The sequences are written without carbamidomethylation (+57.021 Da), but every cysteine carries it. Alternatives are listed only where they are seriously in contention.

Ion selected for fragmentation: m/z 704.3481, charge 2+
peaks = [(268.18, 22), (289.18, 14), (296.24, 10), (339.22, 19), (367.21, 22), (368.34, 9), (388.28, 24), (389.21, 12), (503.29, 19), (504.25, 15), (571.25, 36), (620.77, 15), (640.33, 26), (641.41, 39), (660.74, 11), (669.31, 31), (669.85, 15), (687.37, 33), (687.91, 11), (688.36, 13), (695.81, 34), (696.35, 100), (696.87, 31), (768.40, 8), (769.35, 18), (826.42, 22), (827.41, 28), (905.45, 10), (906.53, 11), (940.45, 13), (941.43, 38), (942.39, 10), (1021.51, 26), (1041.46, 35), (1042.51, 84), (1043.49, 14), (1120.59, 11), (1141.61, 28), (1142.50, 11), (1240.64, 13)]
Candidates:
#1 APVVTNGEHDVNR (high)
Formula: C58H94N20O21
Precursor mass error: -6.1 ppm
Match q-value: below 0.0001
Species: Prymnesium parvum
Fragment annotation: 268.18 [b3], 289.18 [y2], 339.22 [a4], 367.21 [b4], 388.28 [y3], 503.29 [y4], 571.25 [y10^2+], 640.33 [y5], 669.31 [y12^2+], 768.40 [b8], 769.35 [y6], 826.42 [y7], 905.45 [b9], 940.45 [y8], 1041.46 [y9]

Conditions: The sample was prepared from Prymnesium parvum. Conditions of this sample: strain: 12B1; material: lyophilized cell pellet; extract: tryptic peptides (urea/SDS lysate). Enzyme: trypsin. How were the spectra acquired? On Orbitrap Fusion, using CID. Expect fragment mass errors of up to 0.5 m/z.